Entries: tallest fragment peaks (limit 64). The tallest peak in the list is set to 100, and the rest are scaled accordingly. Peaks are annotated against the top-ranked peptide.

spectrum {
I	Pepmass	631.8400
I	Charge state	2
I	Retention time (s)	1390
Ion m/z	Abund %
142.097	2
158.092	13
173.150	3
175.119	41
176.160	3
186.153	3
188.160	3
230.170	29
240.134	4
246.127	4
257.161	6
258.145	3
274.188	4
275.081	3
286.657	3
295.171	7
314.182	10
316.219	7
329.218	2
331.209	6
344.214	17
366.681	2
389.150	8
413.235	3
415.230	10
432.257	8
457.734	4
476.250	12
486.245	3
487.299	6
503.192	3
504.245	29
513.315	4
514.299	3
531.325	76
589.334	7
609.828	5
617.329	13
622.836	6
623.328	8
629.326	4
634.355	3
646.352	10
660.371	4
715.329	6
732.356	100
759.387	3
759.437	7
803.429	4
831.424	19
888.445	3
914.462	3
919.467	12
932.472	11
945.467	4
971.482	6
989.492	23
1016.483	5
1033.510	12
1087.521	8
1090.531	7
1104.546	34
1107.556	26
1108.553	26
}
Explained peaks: b4 (732.356), y5 (531.325), y1 (175.119), b2 (504.245), intact tag (230.170), b7 (989.492), b5 (831.424), b1 (344.214), y1-NH3 (158.092), b3 (617.329), y8 (919.467), a2 (476.250), b6 (932.472), y3-NH3 (314.182), y6 (646.352), y4-NH3 (415.230), parent-NH3++ (623.328), int C[Carbamidomethyl]ID (389.150), y4 (432.257), a1 (316.219), a3 (589.334), y7 (759.437), y2-NH3 (257.161), y3 (331.209), b4-NH3 (715.329), b7-H2O (971.482), parent-H2O++ (622.836), a5 (803.429), int VTG-H2O (240.134), y5-H2O (513.315), y2 (274.188), y6-NH3 (629.326), y5-NH3 (514.299), int VTG (258.145), b6-H2O (914.462)
Potential peptides:
1. [TMT6plex]-NC[Carbamidomethyl]IDVTGVR, probability 99%
Molecular formula: C49[13C]4H92N15[15N]O17S
Monoisotopic mass: 1261.6652 Da
Explained intensity: 73%
Cleavages seen: 8 of 8
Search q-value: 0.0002
From protein: Lman2 protein (Lman2, B0BNG3)
Residues: 240-248
Species: Rattus norvegicus
Order taken from the database: none

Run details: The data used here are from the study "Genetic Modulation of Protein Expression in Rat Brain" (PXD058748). Organism of origin: Rattus norvegicus. Sample conditions: material: whole brain. Digest: trypsin. Instrument: Orbitrap Fusion (fragmentation by HCD).